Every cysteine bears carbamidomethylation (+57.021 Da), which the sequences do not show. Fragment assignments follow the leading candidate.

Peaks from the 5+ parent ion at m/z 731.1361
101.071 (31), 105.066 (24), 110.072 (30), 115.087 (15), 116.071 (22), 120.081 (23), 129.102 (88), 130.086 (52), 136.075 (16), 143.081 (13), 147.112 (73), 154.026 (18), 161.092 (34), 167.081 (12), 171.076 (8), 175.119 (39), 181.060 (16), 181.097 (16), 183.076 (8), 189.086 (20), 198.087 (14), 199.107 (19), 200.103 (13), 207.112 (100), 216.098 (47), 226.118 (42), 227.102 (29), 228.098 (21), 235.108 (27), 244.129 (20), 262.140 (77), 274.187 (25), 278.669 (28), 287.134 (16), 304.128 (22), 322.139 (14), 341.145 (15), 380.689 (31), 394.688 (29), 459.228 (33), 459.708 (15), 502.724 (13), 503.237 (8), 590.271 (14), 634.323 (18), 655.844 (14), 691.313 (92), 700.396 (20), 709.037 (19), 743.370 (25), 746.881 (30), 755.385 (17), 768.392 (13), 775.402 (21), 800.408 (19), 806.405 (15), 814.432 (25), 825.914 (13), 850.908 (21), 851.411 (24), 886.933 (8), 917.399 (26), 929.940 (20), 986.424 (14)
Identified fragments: y1+ (147.112), y2+ (262.140), y7+ (814.432), b2+ (189.086), b4+ (459.228), y1-H2O+ (129.102), y1-NH3+ (130.086), y2-H2O+ (244.129), b2-H2O+ (171.076), b6-H3PO4+ (691.313), b7-H3PO4++ (394.688), b8-H3PO4+ (917.399), b9-H3PO4++ (502.724), a2+ (161.092), internal-SQA (287.134), internal-PEN (341.145), Imm-Q (101.071), Imm-H (110.072), Imm-Y (136.075)
Proposed peptide: TSNRYS(ph)PESQAQSVHHQRPGSRVS(ph)PENLVDK with an M+1 precursor [50%] / TSNRYS(ph)PESQAQS(ph)VHHQRPGSRVSPENLVDK with an M+1 precursor [15%] / TSNRYS(ph)PESQAQSVHHQRPGS(ph)RVSPENLVDK with an M+1 precursor [10%] / TSNRYS(ph)PES(ph)QAQSVHHQRPGSRVSPENLVDK with an M+1 precursor [5%] / none of these [20%]
Precursor neutral mass: 3650.644 Da (M+1 peak)

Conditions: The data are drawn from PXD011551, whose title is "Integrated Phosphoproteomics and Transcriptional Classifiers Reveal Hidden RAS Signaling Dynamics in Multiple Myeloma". The sample was sourced from Homo sapiens. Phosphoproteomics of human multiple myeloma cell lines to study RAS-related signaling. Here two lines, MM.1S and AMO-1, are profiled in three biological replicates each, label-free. Experimental condition: health: multiple myeloma; strain: MM.1S; extract: phosphopeptide enrichment (Fe3+-IMAC). Protease used: trypsin. Fragmentation by HCD; spectra measured on Q Exactive Plus.